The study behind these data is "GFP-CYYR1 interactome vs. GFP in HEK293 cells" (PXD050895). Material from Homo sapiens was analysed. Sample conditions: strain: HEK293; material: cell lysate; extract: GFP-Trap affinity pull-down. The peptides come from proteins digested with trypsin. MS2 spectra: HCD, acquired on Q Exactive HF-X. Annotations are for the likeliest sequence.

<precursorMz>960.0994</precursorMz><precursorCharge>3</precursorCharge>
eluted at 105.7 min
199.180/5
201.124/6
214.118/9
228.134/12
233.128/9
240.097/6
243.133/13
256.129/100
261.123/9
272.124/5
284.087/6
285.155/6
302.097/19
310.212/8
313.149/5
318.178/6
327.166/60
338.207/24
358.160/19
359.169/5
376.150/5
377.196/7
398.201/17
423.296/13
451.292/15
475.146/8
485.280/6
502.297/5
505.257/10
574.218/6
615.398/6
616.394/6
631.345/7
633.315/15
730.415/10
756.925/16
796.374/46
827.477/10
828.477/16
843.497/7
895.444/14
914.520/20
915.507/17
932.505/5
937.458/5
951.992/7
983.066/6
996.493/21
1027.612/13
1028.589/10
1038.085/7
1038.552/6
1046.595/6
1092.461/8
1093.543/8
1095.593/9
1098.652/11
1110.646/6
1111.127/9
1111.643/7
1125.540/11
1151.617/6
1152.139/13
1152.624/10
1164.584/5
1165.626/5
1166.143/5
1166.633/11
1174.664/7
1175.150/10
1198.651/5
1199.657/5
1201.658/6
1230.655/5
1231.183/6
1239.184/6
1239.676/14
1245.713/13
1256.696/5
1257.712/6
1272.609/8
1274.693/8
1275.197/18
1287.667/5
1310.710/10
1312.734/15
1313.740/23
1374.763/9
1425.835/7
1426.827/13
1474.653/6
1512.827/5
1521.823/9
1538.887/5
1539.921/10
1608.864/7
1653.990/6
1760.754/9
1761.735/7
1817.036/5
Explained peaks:
- y3, 377.196
- y4, 505.257
- y5, 633.315
- y6, 796.374
- y7, 895.444
- y8, 996.493
- y9, 1125.540
- y10, 1272.609
- y12, 1474.653
- y15, 1760.754
- y18++, 1092.461
- b3, 338.207
- b4, 451.292
- b8-H2O, 937.458
- a3, 310.212
- a4, 423.296
Putative IDs:
1) (-17.03)-QLIIEDPYYGNDSDFETVYQQCVR (0.99)
Modifications: cyclisation to pyroglutamate on the N-terminus
Calculated monoisotopic mass: 2877.2803 Da
Bonds covered: 13 of 23
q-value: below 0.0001
Protein: Low molecular weight phosphotyrosine protein phosphatase (ACP1, P24666)
Species: Homo sapiens
Residues whose order the peaks leave open: Q1-I3, E5-D6, P7-Y9, G10-D12, S13-D14, C22-R24
Likely interfering peptide: GPGTSFEFALAIVEALNGK/2 at m/z 961.01, with b4 313.149, y3 318.178, y5 502.297, y6 631.345, y8 843.497, y10 1027.612, y11 1098.652, y12 1245.713, y13 1374.763, y14 1521.823, y15 1608.864